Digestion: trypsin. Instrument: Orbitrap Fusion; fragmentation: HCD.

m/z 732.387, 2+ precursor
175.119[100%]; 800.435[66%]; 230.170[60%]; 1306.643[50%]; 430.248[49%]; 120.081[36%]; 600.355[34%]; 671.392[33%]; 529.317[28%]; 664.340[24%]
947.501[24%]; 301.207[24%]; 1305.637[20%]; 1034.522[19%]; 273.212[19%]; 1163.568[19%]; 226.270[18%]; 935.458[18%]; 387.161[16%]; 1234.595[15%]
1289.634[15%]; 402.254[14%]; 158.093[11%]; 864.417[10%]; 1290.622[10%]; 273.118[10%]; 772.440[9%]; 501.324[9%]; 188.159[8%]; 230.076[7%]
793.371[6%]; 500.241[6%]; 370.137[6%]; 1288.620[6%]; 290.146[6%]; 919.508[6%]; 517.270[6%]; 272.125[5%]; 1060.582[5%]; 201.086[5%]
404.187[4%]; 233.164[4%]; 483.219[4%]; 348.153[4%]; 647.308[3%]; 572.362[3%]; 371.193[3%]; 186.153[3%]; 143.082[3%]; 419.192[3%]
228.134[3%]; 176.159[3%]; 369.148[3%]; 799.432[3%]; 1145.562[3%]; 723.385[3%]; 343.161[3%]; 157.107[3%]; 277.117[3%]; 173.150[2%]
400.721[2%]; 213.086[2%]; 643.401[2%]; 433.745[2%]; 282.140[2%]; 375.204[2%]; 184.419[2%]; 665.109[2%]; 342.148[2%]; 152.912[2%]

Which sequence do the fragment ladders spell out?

The precursor ion at m/z 732.387 carries charge 2+, so its neutral mass is 1462.759 Da.

y series (read from the C-terminus; start 19.018, water plus a proton):
y1 175.119: +156.101 = R
y2 290.146: +115.027 = D
y3 404.187: +114.041 = N
y4 517.270: +113.083 = L/I
y5 664.340: +147.070 = F
y7 864.417: +200.077 = a gap that fits A + E (order open)
y8 935.458: +71.041 = A
y9 1034.522: +99.064 = V
y10 1163.568: +129.046 = E
Remainder from the last y ion to MH+: 300.20 = A with the terminal +229.16

b series | from N-terminus | start H+ (1.007):
b1 301.207: +300.200 = A with the terminal +229.16
b2 430.248: +129.041 = E
b3 529.317: +99.069 = V
b4 600.355: +71.038 = A
b5 671.392: +71.037 = A
b6 800.435: +129.043 = E
b7 947.501: +147.066 = F
b8 1060.582: +113.081 = L/I
Gap between the last b ion and the whole peptide (MH+, less water): 385.17 = a stretch that the mass alone does not identify

Peptide match [TMT6plex]-AEVAAEFLNDR; calc. mass 1462.762 Da. The mass differences alone cannot distinguish L from I.

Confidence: almost certain
Interpreted peaks: Imm-F (120.08), int. AA (143.08), y_1-H2O (157.11), y_1-NH3 (158.09), y_1 (175.12), int. AE (201.09), int. LN (228.13), int. ND (230.08), whole tag (230.17), int. AAE (272.13), y_2-NH3 (273.12), a_1 (273.21), int. EF (277.12), y_2 (290.15), b_1 (301.21), int. LND (343.16), int. AEF (348.15), int. EVAA (371.19), int. FLN (375.20), y_3-NH3 (387.16), a_2 (402.25), y_3 (404.19), int. AAEF (419.19), b_2 (430.25), y_4-NH3 (500.24), a_3 (501.32), y_4 (517.27), b_3 (529.32), a_4 (572.36), b_4 (600.36), a_5 (643.40), y_5-NH3 (647.31), y_5 (664.34), b_5 (671.39), prec-H2O^2+ (723.39), a_6 (772.44), b_6 (800.44), y_7 (864.42), a_7 (919.51), y_8 (935.46), b_7 (947.50), y_9 (1034.52), b_8 (1060.58), y_10-H2O (1145.56), y_10 (1163.57)